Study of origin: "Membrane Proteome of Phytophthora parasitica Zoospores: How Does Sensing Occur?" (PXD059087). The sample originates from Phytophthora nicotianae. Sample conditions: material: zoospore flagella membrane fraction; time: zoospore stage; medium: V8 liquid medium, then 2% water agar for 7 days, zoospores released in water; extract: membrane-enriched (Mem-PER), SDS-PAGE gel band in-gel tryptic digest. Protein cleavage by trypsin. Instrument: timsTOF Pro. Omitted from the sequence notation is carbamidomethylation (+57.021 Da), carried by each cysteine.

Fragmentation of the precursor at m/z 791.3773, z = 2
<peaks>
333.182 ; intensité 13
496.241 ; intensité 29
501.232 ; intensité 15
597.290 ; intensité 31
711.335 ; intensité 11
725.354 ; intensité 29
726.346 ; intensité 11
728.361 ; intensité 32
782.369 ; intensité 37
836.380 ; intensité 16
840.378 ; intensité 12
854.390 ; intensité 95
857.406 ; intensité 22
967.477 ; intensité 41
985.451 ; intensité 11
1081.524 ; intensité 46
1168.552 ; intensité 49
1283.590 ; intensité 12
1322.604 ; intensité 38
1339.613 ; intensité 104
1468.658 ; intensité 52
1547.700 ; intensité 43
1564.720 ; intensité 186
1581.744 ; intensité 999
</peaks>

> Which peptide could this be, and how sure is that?
LEGNSNIEQTYGEK
Conf.: 99%
Could also be: none found

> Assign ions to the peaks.
333.18 = y3 | 496.24 = y4 | 501.23 = b5 | 597.29 = y5 | 711.34 = b7-NH3 | 725.35 = y6 | 728.36 = b7 | 782.37 = parent-H2O++ | 836.38 = y7-H2O | 840.38 = b8-NH3 | 854.39 = y7 | 857.41 = b8 | 967.48 = y8 | 985.45 = b9 | 1081.52 = y9 | 1168.55 = y10 | 1322.60 = y12-NH3 | 1339.61 = y12 | 1468.66 = y13 | 1581.74 = parent

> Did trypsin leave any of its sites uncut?
The peptide contains none.

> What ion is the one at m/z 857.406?
That peak, m/z 857.406, is b8: the first 8 residues (LEGNSNIE), charge 1+.